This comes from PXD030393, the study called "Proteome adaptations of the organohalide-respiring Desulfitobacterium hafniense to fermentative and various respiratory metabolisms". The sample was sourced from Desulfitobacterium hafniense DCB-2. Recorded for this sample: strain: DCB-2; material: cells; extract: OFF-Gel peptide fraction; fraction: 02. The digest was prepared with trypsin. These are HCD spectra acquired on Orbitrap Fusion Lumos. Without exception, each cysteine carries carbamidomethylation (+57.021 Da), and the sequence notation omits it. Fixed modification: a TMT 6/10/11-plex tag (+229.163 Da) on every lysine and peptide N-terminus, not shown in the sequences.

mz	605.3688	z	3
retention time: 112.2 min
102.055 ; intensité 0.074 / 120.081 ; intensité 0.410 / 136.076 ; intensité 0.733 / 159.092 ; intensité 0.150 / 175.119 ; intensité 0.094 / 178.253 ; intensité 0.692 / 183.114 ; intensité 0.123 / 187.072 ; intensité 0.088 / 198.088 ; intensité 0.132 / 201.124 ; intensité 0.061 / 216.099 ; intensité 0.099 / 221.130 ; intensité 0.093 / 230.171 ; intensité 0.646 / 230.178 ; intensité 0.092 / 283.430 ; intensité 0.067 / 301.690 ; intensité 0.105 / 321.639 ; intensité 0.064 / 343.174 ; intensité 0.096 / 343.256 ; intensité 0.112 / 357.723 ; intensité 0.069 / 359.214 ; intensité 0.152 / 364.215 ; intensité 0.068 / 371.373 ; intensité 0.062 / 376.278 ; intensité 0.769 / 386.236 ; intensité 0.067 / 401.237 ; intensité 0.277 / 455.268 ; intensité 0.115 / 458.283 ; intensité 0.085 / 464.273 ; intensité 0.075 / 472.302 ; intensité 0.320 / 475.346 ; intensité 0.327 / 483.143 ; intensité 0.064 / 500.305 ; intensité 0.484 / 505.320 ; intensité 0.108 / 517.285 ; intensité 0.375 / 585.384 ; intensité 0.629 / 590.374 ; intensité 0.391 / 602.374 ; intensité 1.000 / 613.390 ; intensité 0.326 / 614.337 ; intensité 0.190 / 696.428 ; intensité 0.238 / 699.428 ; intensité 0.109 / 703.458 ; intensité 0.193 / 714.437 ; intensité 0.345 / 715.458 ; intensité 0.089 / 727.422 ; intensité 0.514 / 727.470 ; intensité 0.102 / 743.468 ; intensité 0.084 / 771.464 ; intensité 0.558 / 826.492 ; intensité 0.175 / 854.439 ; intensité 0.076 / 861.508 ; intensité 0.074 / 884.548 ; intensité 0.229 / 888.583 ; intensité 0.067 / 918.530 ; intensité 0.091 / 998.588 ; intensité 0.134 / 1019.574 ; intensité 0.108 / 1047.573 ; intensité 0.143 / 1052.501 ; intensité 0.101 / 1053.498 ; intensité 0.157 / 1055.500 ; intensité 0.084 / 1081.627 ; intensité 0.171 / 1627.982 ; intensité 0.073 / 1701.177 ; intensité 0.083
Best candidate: EIIWLNTLPEK (0.99)
Modified residues: only the fixed ones
Calculated monoisotopic mass: 1813.0755 Da
Error: +5.0 ppm
Backbone bonds with an ion: 10 of 10
Source protein: VWA containing CoxE family protein (Dhaf_4081, B8FT74)
Residues: 397-407
Species: Desulfitobacterium hafniense
Observed mass: 1813.085 Da
Stretches of unproven order: none
What each peak is: 602.374 y3, 376.278 y1, 230.171 intact tag, 585.384 b3, 771.464 b4, 472.302 b2, 884.548 b5, 1081.627 b7-H2O, 359.214 b1, 159.092 immonium W, 998.588 b6, 505.320 y2, 301.690 y3++, 715.458 y4, 743.468 a4, 102.055 immonium E
Another precursor seems to contribute: TGEPIVTALIDVK/3 at m/z 605.38, with 475.346 y2, 517.285 b3, 590.374 y3, 614.337 b4, 703.458 y4, 727.422 b5, 826.492 b6